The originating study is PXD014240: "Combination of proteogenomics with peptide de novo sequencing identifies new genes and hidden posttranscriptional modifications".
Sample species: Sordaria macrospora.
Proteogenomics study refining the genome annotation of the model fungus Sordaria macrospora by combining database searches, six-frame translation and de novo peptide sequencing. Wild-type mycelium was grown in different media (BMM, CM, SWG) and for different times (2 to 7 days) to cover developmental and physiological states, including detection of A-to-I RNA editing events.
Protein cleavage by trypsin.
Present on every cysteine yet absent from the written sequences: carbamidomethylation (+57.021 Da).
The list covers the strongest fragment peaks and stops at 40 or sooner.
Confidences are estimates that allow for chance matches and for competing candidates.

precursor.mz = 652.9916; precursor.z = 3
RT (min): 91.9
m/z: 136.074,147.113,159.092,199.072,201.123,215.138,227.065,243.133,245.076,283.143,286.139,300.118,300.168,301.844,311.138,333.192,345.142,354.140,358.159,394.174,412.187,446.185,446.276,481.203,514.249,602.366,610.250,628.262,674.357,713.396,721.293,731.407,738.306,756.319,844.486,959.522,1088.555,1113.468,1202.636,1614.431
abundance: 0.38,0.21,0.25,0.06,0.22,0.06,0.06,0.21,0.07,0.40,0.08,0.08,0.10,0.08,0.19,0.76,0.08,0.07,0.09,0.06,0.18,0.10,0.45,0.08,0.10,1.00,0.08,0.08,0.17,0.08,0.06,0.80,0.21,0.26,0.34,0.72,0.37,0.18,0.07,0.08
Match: YFTSEQLEDLEGVLWK (confidence 99%)
Mods: none; Elemental formula: C91H133N19O29; Monoisotopic mass: 1955.9517 Da; Precursor mass error: +0.7 ppm; Share of listed intensity explained: 89%; Bond coverage: 12 of 15; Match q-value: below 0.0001; Species: Sordaria macrospora; Stretches of unproven order: Y1-F2, S4-E5, G12-V13
Peak labels: 147.113 (y1 +K), 333.192 (y2 +W), 446.276 (y3 +L), 602.366 (y5 +GV), 731.407 (y6 +E), 844.486 (y7 +L), 959.522 (y8 +D), 1088.555 (y9 +E), 311.138 (b2 +YF), 412.187 (b3 +T), 628.262 (b5 +SE), 756.319 (b6 +Q), 1113.468 (b9 +LED), 713.396 (y6-H2O), 394.174 (b3-H2O), 481.203 (b4-H2O), 610.250 (b5-H2O), 738.306 (b6-H2O), 283.143 (a2), 215.138 (int(LE-CO)), 227.065 (int(ED-H2O)), 243.133 (int(LE)), 245.076 (int(ED)), 286.139 (int(EGV)), 300.168 (int(LW)), 345.142 (int(SEQ)), 358.159 (int(LED)), 446.185 (int(TSEQ)), 136.074 (immonium Y), 159.092 (immonium W)